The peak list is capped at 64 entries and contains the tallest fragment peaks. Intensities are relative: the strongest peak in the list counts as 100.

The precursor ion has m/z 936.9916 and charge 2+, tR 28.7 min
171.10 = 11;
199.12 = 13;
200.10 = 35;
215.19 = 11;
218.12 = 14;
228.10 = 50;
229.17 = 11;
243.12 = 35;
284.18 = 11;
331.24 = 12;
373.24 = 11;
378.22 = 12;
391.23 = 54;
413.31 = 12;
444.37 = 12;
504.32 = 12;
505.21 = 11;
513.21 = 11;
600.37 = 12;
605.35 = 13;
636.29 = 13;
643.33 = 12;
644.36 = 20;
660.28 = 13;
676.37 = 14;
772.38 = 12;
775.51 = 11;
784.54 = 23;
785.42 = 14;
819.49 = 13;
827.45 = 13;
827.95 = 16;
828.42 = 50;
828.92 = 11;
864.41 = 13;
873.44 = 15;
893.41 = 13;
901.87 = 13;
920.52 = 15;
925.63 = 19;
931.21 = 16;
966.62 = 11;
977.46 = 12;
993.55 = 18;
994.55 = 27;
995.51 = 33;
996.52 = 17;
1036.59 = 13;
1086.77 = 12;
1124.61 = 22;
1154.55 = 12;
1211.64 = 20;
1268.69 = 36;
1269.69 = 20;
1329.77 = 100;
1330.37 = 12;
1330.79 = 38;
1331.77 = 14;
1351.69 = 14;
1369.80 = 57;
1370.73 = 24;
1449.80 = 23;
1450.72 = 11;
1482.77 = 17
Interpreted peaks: 218.12 is y2+, 331.24 is y3+, 444.37 is y4+, 966.62 is y9+, 1124.61 is y11+, 1211.64 is y12+, 1268.69 is y13+, 1369.80 is y14+, 1482.77 is y15+, 228.10 is b2+, 391.23 is b3+, 504.32 is b4+, 605.35 is b5+, 994.55 is b10+, 1351.69 is y14-H2O+, 373.24 is b3-H2O+, 644.36 is b6-H2O+, 977.46 is b10-NH3+, 200.10 is a2+, 1269.69 is y13+ M+1, 1370.73 is y14+ M+1
Interpretation: NIYITGSGTSYNSALIAK
Probability: 99%
Mods: none
Molecular formula: C83H133N21O28
Calculated monoisotopic mass: 1871.9629 Da
Precursor error: +3.1 ppm
Matched intensity: 39%
Protein: Glutamine--fructose-6-phosphate aminotransferase [isomerizing] (Nmar_0323, A9A435)
Residues: 286-303
Protein's organism: Nitrosopumilus maritimus
Residues the ladder does not order: N1-I2, G8-T9, Y11-A14, A17-K18

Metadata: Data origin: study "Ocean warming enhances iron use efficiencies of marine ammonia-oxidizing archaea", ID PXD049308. The specimen is from Nitrosopumilus maritimus SCM1. The digestion used trypsin. Mass spectrometer used: Orbitrap Fusion. MS2 resolution: low (0.5 m/z tolerance).